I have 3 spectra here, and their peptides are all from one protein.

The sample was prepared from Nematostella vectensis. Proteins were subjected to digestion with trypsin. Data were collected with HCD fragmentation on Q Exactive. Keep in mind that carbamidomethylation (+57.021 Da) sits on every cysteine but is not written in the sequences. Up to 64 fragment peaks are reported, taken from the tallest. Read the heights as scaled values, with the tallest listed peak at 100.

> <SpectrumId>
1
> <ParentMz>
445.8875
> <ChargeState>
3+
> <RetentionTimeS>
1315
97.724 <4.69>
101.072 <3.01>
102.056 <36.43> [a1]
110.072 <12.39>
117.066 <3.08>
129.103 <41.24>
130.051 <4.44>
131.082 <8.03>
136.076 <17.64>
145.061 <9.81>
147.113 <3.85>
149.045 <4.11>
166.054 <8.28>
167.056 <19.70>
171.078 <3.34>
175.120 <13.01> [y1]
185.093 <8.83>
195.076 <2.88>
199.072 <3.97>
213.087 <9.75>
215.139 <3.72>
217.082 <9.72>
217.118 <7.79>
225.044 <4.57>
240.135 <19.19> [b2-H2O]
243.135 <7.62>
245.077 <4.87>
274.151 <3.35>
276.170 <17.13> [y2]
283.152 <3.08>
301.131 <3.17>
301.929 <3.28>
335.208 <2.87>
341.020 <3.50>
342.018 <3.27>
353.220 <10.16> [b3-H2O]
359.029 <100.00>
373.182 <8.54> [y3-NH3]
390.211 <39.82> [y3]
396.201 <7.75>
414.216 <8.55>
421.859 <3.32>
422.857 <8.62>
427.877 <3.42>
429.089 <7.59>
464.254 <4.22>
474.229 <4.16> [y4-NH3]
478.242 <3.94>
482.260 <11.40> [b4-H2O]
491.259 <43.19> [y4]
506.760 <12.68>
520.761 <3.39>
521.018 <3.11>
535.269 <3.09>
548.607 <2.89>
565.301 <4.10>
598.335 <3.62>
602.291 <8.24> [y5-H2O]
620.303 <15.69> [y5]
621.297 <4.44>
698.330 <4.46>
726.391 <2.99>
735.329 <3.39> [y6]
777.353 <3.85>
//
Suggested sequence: EKLETDETNTR
Estimated probability: 0.99

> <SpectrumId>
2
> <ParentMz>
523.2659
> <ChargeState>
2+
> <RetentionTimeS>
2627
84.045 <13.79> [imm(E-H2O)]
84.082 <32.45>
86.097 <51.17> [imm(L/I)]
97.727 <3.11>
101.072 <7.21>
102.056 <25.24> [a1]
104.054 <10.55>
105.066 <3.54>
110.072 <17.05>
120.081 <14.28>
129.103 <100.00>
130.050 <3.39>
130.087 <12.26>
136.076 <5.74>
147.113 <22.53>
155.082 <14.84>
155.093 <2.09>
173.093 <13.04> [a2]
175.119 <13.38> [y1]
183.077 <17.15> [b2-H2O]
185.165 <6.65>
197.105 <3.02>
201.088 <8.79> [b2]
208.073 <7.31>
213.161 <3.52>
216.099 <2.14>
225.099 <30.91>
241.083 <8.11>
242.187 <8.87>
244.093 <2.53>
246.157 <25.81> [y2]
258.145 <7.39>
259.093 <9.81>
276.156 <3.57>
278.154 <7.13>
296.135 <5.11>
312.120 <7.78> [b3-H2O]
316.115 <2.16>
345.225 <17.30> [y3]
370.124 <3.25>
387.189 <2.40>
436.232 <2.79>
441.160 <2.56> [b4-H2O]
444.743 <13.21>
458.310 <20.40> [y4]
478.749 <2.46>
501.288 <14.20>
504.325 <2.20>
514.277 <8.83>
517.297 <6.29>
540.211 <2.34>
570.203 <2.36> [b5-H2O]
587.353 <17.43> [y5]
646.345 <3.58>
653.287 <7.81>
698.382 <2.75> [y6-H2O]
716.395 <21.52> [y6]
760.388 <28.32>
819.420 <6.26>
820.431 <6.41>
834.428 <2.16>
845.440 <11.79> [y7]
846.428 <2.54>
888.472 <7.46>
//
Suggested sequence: EAEEELVAR
Estimated probability: 0.99

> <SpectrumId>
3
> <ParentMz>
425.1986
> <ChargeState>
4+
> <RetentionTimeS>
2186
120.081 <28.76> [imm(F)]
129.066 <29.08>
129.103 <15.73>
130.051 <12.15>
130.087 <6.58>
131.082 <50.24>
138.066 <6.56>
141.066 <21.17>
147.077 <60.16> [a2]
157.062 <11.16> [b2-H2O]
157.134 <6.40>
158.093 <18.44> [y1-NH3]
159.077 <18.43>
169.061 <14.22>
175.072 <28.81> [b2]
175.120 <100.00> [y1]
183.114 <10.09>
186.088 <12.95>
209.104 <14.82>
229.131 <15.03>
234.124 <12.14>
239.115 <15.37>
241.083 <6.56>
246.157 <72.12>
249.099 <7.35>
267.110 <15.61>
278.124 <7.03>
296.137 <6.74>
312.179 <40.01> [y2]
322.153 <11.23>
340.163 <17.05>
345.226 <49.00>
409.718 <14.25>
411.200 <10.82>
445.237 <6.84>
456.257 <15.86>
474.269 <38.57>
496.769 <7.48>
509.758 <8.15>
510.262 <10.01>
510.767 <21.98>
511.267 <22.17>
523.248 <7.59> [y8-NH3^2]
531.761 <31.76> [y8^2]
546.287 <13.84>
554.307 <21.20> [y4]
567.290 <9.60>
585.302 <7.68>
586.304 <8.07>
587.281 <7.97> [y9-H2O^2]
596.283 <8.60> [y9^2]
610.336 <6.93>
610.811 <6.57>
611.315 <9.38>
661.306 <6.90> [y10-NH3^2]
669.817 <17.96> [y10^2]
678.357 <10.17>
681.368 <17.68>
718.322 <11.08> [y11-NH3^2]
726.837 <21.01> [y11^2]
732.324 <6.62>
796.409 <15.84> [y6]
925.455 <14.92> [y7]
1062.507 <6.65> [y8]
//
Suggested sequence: SSANFEHENQELHR
Estimated probability: 0.99
Apparently also in the isolation window: TTHALGRPGEAEEVAR/4 at m/z 424.22, with 246.157 is y2 | 340.163 is b3 | 345.226 is y3 | 411.200 is b4 | 474.269 is y4

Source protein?
CEP250 coiled coil domain-containing protein (NEMVEDRAFT_v1g165346, A7S1K9).

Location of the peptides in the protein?
EAEEELVAR (327-335), EKLETDETNTR (391-401), SSANFEHENQELHR (412-425).

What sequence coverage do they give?
The sequence coverage is 34 of 586 residues, equal to 6%.